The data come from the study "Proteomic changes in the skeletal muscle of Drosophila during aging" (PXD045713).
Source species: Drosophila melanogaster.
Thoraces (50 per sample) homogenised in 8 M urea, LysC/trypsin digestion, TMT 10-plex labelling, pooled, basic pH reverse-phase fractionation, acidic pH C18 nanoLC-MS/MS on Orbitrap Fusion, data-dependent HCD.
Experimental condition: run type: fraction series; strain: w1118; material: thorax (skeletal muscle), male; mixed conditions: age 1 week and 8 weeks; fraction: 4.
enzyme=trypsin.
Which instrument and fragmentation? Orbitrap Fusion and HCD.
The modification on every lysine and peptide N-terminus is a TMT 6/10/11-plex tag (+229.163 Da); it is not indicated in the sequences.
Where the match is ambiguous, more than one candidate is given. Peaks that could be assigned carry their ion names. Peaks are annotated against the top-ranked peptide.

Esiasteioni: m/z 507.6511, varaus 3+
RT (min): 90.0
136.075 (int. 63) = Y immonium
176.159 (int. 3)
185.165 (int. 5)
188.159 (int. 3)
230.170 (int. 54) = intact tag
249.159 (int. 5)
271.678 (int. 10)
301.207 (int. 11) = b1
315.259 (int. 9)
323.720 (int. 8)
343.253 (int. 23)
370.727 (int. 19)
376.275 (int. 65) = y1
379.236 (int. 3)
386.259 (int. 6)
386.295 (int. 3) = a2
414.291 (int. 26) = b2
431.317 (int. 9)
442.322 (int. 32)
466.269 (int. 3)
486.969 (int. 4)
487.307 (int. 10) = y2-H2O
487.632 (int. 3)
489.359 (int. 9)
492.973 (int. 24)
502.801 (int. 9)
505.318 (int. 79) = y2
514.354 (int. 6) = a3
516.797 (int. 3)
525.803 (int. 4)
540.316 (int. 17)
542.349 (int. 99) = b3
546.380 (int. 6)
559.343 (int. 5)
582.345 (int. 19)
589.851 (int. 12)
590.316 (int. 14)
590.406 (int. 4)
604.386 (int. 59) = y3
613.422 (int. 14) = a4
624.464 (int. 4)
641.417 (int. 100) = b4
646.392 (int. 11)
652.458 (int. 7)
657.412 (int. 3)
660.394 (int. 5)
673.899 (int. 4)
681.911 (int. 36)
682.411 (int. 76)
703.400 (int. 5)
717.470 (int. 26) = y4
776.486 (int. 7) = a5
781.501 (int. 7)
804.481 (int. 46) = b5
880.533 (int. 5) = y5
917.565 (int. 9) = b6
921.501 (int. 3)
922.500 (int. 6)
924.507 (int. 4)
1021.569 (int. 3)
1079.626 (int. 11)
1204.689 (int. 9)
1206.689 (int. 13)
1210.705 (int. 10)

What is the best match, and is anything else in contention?
AIQVYLVEK - 0.99

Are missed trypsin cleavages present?
No missed sites.

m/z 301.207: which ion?
The signal at m/z 301.207 corresponds to b1, namely the first residue (A), charge 1+.

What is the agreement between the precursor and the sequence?
The m/z calculates to 507.6533, so the error is -4.3 ppm.